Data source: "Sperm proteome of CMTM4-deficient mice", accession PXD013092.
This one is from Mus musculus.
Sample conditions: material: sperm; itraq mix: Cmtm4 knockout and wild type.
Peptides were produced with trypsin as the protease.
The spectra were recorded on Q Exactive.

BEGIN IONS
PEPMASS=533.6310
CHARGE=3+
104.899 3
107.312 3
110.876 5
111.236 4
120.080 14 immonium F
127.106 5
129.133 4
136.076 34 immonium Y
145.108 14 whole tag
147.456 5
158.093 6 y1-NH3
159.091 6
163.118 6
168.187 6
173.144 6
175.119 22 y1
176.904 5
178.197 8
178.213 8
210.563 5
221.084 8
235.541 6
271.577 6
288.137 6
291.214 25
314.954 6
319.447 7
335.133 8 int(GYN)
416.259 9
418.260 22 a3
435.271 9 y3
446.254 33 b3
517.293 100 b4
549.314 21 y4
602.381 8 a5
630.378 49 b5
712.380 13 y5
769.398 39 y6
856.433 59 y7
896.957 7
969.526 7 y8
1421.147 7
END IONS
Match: (+144.10)-MGLALISGYNLFR
Match confidence: 99%
Could also be: none found
Modified residues: an iTRAQ 4-plex tag on the N-terminus
Precursor mass error: -3.8 ppm
Intensity explained: 73%
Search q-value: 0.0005
Source protein: D-amino-acid oxidase (Dao, P18894)
Neutral mass: 1597.871 Da
Residues the ladder does not order: M1-L3, L11-F12